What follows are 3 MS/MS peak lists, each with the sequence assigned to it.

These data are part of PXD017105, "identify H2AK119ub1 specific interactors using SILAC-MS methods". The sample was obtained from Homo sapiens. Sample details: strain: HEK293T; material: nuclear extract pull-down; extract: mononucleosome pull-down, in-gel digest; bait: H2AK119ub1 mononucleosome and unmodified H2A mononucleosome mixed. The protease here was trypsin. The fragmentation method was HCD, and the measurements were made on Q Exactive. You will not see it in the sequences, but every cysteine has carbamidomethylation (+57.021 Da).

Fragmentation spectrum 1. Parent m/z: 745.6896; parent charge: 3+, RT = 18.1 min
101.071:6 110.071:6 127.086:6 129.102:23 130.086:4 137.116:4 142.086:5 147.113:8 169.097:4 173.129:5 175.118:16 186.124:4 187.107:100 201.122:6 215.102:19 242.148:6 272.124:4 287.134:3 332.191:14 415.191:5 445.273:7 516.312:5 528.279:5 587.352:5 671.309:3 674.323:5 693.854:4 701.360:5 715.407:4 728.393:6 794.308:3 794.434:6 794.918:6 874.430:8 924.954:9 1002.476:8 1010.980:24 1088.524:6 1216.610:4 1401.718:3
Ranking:
1. DVGDTCSVGKKDEEQAALGQK (secure)
Molecular formula: C90H151N27O37S | Mass error: -0.7 ppm | Residues the ladder does not order: D1-V2, C6-V8, G9-K10, D12-E14, G19-Q20
Matched peaks:
m/z 101.071: imm(Q)
m/z 129.102: y1-H2O
m/z 130.086: y1-NH3
m/z 147.113: y1
m/z 186.124: internal GK
m/z 187.107: a2
m/z 215.102: b2
m/z 242.148: internal ALG
m/z 272.124: b3
m/z 332.191: y3
m/z 445.273: y4
m/z 516.312: y5
m/z 587.352: y6
m/z 674.323: y19^3
m/z 701.360: y13^2
m/z 715.407: y7
m/z 874.430: y16^2
m/z 924.954: y17^2
m/z 1002.476: y19-NH3^2
m/z 1010.980: y19^2
m/z 1088.524: y10
m/z 1216.610: y11
m/z 1401.718: y13

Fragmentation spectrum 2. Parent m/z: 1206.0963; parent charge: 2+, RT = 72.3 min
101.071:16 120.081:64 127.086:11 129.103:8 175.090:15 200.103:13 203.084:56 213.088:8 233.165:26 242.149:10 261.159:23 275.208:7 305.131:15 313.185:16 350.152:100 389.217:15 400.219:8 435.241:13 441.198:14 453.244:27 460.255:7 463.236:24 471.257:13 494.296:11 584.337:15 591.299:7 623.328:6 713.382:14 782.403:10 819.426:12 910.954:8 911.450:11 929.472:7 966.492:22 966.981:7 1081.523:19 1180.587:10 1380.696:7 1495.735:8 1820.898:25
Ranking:
1. AMFLQPDLDSLVDFSTNNQKK (secure)
Molecular formula: C106H167N27O35S | Mass error: -2.4 ppm | Residues the ladder does not order: A1-M2, P6-L8, S10-L11, S15-Q19
Matched peaks:
m/z 101.071: imm(Q)
m/z 120.081: imm(F)
m/z 129.103: y1-H2O
m/z 175.090: a2
m/z 203.084: b2
m/z 213.088: internal PD
m/z 233.165: internal FL-CO
m/z 242.149: internal LQ
m/z 261.159: internal FL
m/z 275.208: y2
m/z 350.152: b3
m/z 389.217: internal FLQ
m/z 435.241: a4
m/z 441.198: internal PDLD
m/z 463.236: b4
m/z 591.299: b5
m/z 819.426: y7
m/z 910.954: y16^2
m/z 911.450: y16^2 iso1
m/z 966.492: y8
m/z 1081.523: y9
m/z 1180.587: y10
m/z 1380.696: y12
m/z 1495.735: y13
m/z 1820.898: y16

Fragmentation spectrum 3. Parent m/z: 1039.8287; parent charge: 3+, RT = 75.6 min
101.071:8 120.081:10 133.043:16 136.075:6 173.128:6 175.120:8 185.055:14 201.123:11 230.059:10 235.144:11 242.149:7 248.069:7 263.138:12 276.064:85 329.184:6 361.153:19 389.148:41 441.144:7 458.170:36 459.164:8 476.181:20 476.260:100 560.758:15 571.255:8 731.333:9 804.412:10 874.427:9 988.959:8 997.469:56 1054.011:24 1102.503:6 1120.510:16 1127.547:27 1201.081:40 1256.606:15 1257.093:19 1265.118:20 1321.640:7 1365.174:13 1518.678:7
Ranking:
1. CDISLQFFLPFSLGKEDGSGDRGDGPFR (probable)
Molecular formula: C138H205N37O44S | Mass error: -0.6 ppm | Residues the ladder does not order: C1-D2, P10-D17, G18-D21, R22-D24, G25-F27
Matched peaks:
m/z 101.071: imm(Q)
m/z 120.081: imm(F)
m/z 133.043: a1
m/z 173.128: internal IS-CO
m/z 175.120: y1
m/z 201.123: internal IS
m/z 242.149: internal LQ
m/z 248.069: a2
m/z 276.064: b2
m/z 361.153: a3
m/z 389.148: b3
m/z 458.170: b4-H2O
m/z 476.181: b4
m/z 476.260: y4
m/z 560.758: y11^2
m/z 571.255: b5-H2O
m/z 804.412: y7
m/z 988.959: y19-NH3^2
m/z 997.469: y19^2
m/z 1054.011: y20^2
m/z 1102.503: y11-H2O
m/z 1120.510: y11
m/z 1127.547: y21^2
m/z 1201.081: y22^2
m/z 1256.606: y23-NH3^2
m/z 1265.118: y23^2
m/z 1321.640: y24^2
m/z 1365.174: y25^2